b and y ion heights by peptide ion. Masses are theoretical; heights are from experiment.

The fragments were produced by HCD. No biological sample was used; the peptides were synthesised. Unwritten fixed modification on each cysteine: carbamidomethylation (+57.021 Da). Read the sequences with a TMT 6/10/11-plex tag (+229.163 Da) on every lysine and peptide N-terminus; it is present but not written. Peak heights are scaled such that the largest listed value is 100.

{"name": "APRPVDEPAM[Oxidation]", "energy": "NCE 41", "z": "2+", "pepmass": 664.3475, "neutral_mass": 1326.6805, "peakList": [[433.258, 100, "b6++"], [865.509, 26, "b6+"], [497.780, 25, "b7++"], [301.207, 17, "b1+"], [546.306, 16, "b8++"], [166.053, 11, "y1+"], [994.552, 9, "b7+"], [581.825, 8, "b9++"], [237.090, 6, "y2+"], [334.143, 6, "y3+"], [554.361, 4, "b3+"], [375.745, 3, "b5++"], [1027.488, 2, "y9+"], [750.482, 1, "b5+"], [1162.642, 1, "b9+"]]}

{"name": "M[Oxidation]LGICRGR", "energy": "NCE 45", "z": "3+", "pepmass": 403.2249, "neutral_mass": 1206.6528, "peakList": [[175.119, 100, "y1+"], [232.140, 61, "y2+"], [359.693, 38, "y6++"], [416.235, 24, "y7++"], [377.206, 21, "b1+"], [194.624, 9, "y3++"], [331.182, 7, "y5++"], [274.640, 6, "y4++"], [547.311, 6, "b3+"], [548.272, 6, "y4+"], [718.378, 5, "y6+"], [490.290, 4, "b2+"]]}

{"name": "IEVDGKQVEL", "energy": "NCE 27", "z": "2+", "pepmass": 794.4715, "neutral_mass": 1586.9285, "peakList": [[686.392, 100, "b4+"], [902.551, 83, "y6+"], [728.924, 61, "b9++"], [664.403, 31, "b8++"], [571.365, 24, "b3+"], [1017.578, 22, "y7+"], [343.254, 19, "b1+"], [472.297, 19, "b2+"], [614.869, 15, "b7++"], [1116.646, 10, "y8+"], [1245.689, 8, "y9+"], [360.213, 5, "y3+"], [550.839, 4, "b6++"]]}